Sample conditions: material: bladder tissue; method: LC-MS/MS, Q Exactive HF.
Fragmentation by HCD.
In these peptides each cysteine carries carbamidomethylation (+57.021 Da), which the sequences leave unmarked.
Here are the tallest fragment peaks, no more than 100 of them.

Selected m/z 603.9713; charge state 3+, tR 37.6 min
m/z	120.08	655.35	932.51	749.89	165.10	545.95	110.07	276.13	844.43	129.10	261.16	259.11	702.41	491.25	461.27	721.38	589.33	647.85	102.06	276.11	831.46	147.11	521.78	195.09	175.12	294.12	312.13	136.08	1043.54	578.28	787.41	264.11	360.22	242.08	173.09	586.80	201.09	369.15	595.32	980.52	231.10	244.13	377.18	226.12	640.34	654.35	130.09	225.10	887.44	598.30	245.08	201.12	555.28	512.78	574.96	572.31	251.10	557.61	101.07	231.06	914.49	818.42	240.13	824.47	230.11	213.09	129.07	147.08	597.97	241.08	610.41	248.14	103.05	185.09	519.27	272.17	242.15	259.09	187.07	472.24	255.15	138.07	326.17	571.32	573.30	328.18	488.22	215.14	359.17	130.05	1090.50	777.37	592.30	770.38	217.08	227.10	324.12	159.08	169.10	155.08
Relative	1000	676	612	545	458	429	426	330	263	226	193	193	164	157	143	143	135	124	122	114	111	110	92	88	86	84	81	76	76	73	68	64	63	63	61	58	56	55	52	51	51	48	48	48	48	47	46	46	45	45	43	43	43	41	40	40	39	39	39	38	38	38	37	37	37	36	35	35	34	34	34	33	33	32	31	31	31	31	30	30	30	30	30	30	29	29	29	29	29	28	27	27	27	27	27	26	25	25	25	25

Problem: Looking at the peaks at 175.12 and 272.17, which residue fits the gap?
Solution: Taking the difference yields 97.05, in agreement with proline (P), residue mass 97.05.

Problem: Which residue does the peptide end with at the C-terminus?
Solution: Arginine (R)

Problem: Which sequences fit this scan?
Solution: SSHGFGTRPLDPGTAGPR (confident, 99%)

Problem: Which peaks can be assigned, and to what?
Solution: {"101.07": "int(AG-CO)", "110.07": "imm. H", "120.08": "imm. F", "129.07": "int(AG)", "147.08": "a2", "155.08": "int(PG)", "159.08": "int(GT)", "165.10": "y3^2", "173.09": "int(TA)", "175.12": "y1", "185.09": "int(DP-CO)", "195.09": "int(HG)", "213.09": "int(DP)", "225.10": "int(SH)", "226.12": "int(AGP)", "230.11": "int(GTA)", "255.15": "y2-NH3", "272.17": "y2", "294.12": "b3-H2O", "312.13": "b3", "326.17": "int(PLD)", "328.18": "y7^2", "369.15": "b4", "377.18": "y8-NH3^2", "545.95": "y16^3", "574.96": "y17^3", "578.28": "b11^2", "597.97": "precursor-H2O^3", "598.30": "precursor-NH3^3", "647.85": "y13^2", "655.35": "y7", "721.38": "y14^2", "749.89": "y15^2", "770.38": "y8", "818.42": "y16^2", "980.52": "y10"}